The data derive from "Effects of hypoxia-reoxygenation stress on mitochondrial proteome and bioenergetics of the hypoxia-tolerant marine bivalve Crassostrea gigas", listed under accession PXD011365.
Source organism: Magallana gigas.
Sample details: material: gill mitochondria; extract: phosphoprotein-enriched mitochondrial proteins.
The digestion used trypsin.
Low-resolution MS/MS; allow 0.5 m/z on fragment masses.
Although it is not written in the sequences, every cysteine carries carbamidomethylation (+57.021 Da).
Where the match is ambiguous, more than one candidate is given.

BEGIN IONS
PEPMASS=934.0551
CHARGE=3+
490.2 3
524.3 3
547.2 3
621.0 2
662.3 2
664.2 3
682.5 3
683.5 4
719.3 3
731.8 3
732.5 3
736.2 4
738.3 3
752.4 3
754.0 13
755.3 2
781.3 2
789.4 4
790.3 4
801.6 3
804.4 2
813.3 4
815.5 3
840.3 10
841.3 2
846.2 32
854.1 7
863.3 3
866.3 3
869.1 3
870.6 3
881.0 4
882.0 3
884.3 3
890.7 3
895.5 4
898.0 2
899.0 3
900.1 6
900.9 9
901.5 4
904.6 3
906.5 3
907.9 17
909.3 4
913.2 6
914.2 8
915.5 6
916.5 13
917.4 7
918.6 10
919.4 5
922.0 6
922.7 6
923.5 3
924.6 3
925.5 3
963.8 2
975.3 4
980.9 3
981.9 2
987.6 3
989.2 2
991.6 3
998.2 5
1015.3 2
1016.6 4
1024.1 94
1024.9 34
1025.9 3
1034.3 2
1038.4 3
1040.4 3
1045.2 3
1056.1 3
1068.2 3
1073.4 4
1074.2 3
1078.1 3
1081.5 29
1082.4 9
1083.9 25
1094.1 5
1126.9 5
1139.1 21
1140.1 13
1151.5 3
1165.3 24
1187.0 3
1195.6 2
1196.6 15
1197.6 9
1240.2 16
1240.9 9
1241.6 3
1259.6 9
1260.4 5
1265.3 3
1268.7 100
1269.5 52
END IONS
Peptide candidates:
  TYGSDDDPNEEDSSTFSYKDMIQR - almost certain
PTMs: none; Elemental formula: C116H170N30O49S; Matched intensity: 42%; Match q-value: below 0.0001; Stretches of unproven order: T1-Y2, P8-N9, E10-Y18, M21-R24
Peaks accounted for: 524.3: b5, 547.2: y4, 662.3: y5, 790.3: y6, 846.2: y22³⁺, 918.6: y15²⁺, 1024.1: y17²⁺, 1081.5: y18²⁺, 1139.1: y19²⁺, 1196.6: y20²⁺, 1240.2: y21²⁺, 1240.9: b22-H2O²⁺ or b22-NH3²⁺, 1259.6: y22-H2O²⁺, 1268.7: y22²⁺